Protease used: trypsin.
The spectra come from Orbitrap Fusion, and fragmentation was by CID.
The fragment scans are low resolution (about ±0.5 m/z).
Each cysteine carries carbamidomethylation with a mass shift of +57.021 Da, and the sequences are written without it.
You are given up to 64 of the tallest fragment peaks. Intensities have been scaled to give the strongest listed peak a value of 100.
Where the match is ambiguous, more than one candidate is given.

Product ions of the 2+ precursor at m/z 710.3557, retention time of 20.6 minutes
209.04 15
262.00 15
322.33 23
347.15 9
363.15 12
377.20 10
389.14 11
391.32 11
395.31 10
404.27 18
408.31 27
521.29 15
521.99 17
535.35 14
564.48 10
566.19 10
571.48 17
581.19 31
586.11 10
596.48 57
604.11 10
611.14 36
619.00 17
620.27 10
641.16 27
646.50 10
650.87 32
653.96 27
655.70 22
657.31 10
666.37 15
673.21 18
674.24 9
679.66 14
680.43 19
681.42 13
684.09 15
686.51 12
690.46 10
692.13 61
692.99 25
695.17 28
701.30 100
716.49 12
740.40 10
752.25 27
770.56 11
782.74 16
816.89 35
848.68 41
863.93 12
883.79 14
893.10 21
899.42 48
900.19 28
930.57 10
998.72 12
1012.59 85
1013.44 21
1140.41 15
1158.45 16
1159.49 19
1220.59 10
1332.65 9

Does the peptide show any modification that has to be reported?
No reportable modification.

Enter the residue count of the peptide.
A total of 12 residues.

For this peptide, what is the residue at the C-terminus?
Arginine [R].

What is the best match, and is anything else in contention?
KAAHIEESYESR [almost certain]

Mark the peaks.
{"262.00": "y(2) +SR", "641.16": "y(5) +SYE", "770.56": "y(6) +E", "899.42": "y(7) +E", "1012.59": "y(8) +I", "1220.59": "y(10) +AH", "611.14": "y(10)++", "646.50": "y(11)++ +A", "408.31": "b(4)", "521.29": "b(5) +I", "1158.45": "b(10)", "391.32": "y(3) or b(4)-NH3", "701.30": "precursor-H2O++", "1013.44": "y(8) M+1"}